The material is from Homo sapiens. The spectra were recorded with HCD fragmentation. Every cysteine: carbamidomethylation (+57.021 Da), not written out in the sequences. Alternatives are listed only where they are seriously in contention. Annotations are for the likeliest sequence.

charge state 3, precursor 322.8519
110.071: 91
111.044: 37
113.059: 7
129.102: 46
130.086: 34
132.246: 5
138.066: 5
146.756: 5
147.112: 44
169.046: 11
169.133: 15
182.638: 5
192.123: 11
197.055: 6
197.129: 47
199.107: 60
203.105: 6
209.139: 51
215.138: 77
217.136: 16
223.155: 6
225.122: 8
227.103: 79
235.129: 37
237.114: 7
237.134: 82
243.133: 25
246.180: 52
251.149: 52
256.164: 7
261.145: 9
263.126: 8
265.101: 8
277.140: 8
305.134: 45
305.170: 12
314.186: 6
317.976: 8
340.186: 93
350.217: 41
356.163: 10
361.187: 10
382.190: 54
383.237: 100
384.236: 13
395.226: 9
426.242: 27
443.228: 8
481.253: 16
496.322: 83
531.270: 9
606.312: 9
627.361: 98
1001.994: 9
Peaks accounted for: {"147.112": "y1 +K", "246.180": "y2 +V", "383.237": "y3 +H", "192.123": "y3(2+)", "496.322": "y4 +L", "627.361": "y5 +M", "314.186": "y5(2+)", "227.103": "b2 +PE", "340.186": "b3 +L", "361.187": "b6(2+) +MLH", "129.102": "y1-H2O", "130.086": "y1-NH3", "426.242": "y7-H2O(2+)", "199.107": "a2", "209.139": "internal HV-CO", "215.138": "internal EL-CO", "223.155": "internal LH-CO", "225.122": "internal EL-H2O", "237.134": "internal HV", "243.133": "internal EL", "251.149": "internal LH", "350.217": "internal LHV", "382.190": "internal MLH", "481.253": "internal MLHV", "110.071": "immonium H"}
Likeliest peptide: PELMLHVK - 99%
Formula: C44H75N11O11S
Precursor error: -3.0 ppm
Matched intensity: 77%
Protein: Isocitrate dehydrogenase [NAD] subunit gamma, mitochondrial (IDH3G, P51553)
Taxon: Homo sapiens
Measured neutral mass: 965.534 Da